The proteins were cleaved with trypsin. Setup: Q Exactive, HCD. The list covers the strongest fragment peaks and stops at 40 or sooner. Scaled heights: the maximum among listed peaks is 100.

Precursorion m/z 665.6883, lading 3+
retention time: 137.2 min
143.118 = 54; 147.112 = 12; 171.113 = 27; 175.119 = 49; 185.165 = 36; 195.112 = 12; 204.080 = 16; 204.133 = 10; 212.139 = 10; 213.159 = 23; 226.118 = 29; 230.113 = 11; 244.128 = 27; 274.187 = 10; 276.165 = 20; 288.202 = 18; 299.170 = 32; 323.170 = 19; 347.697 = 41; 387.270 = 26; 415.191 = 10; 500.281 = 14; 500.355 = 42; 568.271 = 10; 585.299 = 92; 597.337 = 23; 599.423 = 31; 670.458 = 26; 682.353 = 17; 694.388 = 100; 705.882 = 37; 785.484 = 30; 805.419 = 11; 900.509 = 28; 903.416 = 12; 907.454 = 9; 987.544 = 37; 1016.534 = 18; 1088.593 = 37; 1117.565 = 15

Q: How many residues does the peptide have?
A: Residue count: 19.

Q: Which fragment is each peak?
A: {"y1 +R": 175.119, "y2 +V": 274.187, "y3 +L": 387.270, "y4 +I": 500.355, "y5 +V": 599.423, "y6 +A": 670.458, "y7 +D": 785.484, "y8 +D": 900.509, "y9 +S": 987.544, "y10 +T": 1088.593, "y13^2 +PPQ": 705.882, "b2 +AV": 171.113, "b6": 585.299, "b7 +P": 682.353, "b9 +PQ": 907.454, "b6-NH3": 568.271, "a2": 143.118, "internal-VI-CO": 185.165, "internal-PP": 195.112, "internal-VI": 213.159, "internal-PQ": 226.118, "internal-QT": 230.113, "internal-DK": 244.128, "internal-PPQ": 323.170, "internal-DKGN": 415.191}

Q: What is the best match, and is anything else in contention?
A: AVDKGNPPQTSDDAVILVR (0.99)

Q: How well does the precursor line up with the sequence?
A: Using the theoretical m/z of 665.6884, one obtains an error of -0.1 ppm.

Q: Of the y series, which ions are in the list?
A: y1, y2, y3, y4, y5, y6, y7, y8, y9, y10 and y13.

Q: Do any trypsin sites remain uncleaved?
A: Missed cleavages: 1; C-terminal to K4.